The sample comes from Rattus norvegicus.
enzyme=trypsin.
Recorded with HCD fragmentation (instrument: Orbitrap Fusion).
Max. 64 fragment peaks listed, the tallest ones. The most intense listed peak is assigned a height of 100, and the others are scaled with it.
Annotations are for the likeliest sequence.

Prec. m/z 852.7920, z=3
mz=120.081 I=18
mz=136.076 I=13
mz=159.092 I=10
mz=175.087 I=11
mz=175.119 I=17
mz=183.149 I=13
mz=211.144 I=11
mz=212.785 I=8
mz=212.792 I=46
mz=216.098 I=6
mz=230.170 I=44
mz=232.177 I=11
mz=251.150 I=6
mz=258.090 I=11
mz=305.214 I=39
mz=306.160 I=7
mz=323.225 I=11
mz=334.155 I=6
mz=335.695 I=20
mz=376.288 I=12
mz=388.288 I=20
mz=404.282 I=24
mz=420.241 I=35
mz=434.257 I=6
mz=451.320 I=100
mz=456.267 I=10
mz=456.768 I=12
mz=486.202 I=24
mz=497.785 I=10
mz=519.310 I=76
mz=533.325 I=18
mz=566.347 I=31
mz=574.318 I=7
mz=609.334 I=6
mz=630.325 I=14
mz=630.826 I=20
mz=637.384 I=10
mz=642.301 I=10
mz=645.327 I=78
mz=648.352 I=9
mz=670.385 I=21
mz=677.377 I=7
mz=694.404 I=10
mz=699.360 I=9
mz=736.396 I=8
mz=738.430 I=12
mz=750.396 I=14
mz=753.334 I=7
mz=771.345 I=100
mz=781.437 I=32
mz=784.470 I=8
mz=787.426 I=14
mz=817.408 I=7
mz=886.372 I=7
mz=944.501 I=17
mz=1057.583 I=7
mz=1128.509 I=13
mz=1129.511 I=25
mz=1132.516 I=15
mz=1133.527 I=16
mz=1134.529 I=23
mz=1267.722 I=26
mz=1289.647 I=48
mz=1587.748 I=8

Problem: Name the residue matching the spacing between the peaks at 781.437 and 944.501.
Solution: A difference of 163.064 is observed; it matches tyrosine (Y), residue mass 163.063.

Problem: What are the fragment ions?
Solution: 451.320 -> y(1) +K(tmtpro), 566.347 -> y(2) +D, 694.404 -> y(3) +Q, 781.437 -> y(4) +S, 944.501 -> y(5) +Y, 1057.583 -> y(6) +L, 1267.722 -> y(8) +PL, 404.282 -> b(1) +(tmtpro)-V, 519.310 -> b(2) +D, 648.352 -> b(3) +E, 1289.647 -> b(8), 645.327 -> b(8)++, 750.396 -> b(10)++ +PL, 677.377 -> y(3)-NH3, 787.426 -> b(4)-NH3, 376.288 -> a(1), 486.202 -> int PC(cam)ID, 136.076 -> imm. Y, 305.214 -> whole tag

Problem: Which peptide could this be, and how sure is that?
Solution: (tmtpro)-VDERPC(cam)IDPLLYSQDK(tmtpro), 99%

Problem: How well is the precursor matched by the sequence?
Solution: Taking 852.7923 as the calculated m/z, the error equals -0.4 ppm.

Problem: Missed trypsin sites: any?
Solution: No site was missed.